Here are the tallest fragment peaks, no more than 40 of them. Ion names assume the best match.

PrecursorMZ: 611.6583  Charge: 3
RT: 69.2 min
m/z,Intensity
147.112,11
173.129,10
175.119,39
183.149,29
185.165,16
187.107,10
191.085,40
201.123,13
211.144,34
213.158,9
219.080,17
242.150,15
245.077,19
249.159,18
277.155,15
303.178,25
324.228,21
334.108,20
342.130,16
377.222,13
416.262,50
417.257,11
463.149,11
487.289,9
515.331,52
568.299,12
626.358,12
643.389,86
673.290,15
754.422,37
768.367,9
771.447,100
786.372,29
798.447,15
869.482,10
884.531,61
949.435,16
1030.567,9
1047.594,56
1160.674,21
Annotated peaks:
- y1 +R, 175.119
- y2 +Q, 303.178
- y3 +L, 416.262
- y4 +V, 515.331
- y5 +Q, 643.389
- y6 +Q, 771.447
- y7 +L, 884.531
- y8 +Y, 1047.594
- y9 +L, 1160.674
- b2 +SM, 219.080
- b3 +D, 334.108
- b4 +E, 463.149
- b6 +PL, 673.290
- b7 +L, 786.372
- b8 +Y, 949.435
- y5-NH3, 626.358
- y6-NH3, 754.422
- y8-NH3, 1030.567
- b7-H2O, 768.367
- a2, 191.085
- internal-PL-CO, 183.149
- internal-VL-CO, 185.165
- internal-PL, 211.144
- internal-VL, 213.158
- internal-LQ, 242.150
- internal-DE, 245.077
- internal-LY-CO, 249.159
- internal-LY, 277.155
- internal-PLL, 324.228
- internal-DEP, 342.130
- internal-PLLY, 487.289
Rank 1: SMDEPLLYLQQVLQR
Certainty: very strong
Mods: none | Theoretical neutral mass: 1831.9502 Da | Precursor error: +1.6 ppm | Bond coverage: 12 of 14 | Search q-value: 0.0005 | Neutral mass: 1831.953 Da | Order not shown by the fragments: S1-M2, P5-L6

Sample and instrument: Experimental condition: organism: Meandrina meandrites; material: coral nubbin (tissue with skeleton). Protease: trypsin. The measurements were made on Orbitrap Fusion Lumos.